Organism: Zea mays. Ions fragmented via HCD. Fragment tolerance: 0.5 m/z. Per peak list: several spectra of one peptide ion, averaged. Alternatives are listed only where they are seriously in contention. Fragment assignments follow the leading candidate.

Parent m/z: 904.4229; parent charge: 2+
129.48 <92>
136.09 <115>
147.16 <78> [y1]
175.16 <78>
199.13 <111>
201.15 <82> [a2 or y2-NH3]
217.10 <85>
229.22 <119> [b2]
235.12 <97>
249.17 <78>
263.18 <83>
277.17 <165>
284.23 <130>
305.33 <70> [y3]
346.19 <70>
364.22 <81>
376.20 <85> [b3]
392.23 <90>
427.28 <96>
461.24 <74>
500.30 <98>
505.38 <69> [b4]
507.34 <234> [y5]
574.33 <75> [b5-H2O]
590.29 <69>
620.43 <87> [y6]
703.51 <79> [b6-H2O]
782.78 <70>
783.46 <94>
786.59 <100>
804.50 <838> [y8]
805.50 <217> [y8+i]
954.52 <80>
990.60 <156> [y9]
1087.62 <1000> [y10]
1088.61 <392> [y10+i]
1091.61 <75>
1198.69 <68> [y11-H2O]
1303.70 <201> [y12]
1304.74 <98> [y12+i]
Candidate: LDFESEPWPSISDSAK
ID confidence: firm
Other contenders: n/a
PTMs: none | Formula: C81H118N18O29 | Monoisotopic mass: 1806.8312 Da | Residues the ladder does not order: L1-D2, S5-E6, P9-S10, S12-D13, S14-A15